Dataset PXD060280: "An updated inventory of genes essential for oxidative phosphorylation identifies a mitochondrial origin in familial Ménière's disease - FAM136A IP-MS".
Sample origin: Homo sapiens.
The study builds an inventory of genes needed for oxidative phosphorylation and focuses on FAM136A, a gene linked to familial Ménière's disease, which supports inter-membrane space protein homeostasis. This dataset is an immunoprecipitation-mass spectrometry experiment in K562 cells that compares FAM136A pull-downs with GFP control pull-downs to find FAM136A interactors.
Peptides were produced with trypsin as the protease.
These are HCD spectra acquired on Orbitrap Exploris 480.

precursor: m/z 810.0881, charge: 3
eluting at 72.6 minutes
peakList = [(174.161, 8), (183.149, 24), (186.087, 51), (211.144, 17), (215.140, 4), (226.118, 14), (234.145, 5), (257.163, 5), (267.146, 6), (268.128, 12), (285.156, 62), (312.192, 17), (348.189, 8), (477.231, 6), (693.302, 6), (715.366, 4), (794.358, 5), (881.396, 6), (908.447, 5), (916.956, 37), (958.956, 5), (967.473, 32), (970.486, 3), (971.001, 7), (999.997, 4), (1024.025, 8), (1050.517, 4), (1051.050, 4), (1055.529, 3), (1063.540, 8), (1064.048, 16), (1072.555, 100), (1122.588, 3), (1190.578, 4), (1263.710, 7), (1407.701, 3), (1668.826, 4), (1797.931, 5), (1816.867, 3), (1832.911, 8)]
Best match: NAVPITPTLNREQLSTSEENSK (confidence 0.99)
Chemical formula: C101H170N30O39
Monoisotopic mass: 2427.2241 Da
Precursor error: +7.5 ppm
Matched intensity: 86%
Taxon: Bos taurus
Precursor neutral mass: 2427.242 Da
Labelled peaks: {"1072.56": "y_19++", "285.16": "b_3", "186.09": "b_2", "916.96": "y_16++", "967.47": "y_17++", "183.15": "int. PI-CO", "211.14": "int. PI", "312.19": "int. PIT", "1064.05": "y_19-NH3++", "268.13": "b_3-NH3", "1024.03": "y_18++", "348.19": "y_3", "1832.91": "y_16", "1063.54": "y_19-H2O++", "881.40": "y_8", "477.23": "y_4", "693.30": "y_6", "267.15": "b_3-H2O", "234.15": "y_2", "257.16": "a_3", "958.96": "y_17-NH3++", "908.45": "y_16-NH3++", "794.36": "y_7", "715.37": "y_19+++", "215.14": "int. IT"}